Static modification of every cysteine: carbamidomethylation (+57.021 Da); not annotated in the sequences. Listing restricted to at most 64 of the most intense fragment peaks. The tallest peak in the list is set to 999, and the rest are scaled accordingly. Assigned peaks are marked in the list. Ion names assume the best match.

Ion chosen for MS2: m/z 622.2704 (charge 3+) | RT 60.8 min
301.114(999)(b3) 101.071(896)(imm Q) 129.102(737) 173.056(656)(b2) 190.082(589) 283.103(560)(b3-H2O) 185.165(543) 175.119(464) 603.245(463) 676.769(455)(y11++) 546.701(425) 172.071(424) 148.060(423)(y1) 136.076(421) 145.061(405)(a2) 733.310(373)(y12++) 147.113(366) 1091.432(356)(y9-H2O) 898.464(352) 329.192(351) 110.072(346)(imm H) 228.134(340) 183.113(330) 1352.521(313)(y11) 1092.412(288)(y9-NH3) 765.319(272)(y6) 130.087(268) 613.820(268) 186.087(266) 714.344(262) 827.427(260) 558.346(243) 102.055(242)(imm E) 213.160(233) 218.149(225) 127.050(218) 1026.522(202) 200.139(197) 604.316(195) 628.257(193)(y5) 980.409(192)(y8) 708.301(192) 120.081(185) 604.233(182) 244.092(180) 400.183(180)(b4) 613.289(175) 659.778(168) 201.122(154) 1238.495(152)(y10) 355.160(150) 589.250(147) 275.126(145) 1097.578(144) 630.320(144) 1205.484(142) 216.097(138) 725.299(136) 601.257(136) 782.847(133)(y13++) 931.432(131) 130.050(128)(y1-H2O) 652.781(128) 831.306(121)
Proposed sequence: DGQVINET(+27.99)SQHHDDLE
How sure: 0.80
Alternative assignments: DGQVINETS(+27.99)QHHDDLE [0.05]; none of these [0.15]
Source protein: Vimentin (Vim, P20152) | Residues: 451-466 | Species: Mus musculus | Measured neutral mass: 1863.789 Da

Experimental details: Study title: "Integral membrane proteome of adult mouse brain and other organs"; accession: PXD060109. In terms of species, the sample is from Mus musculus. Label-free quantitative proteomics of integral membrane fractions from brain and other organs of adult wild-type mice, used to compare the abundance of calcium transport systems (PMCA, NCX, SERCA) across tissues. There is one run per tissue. Recorded for this sample: genotype: wild type; material: spleen; extract: integral membrane fraction (carbonate-extracted); time: adult. For digestion, trypsin was used.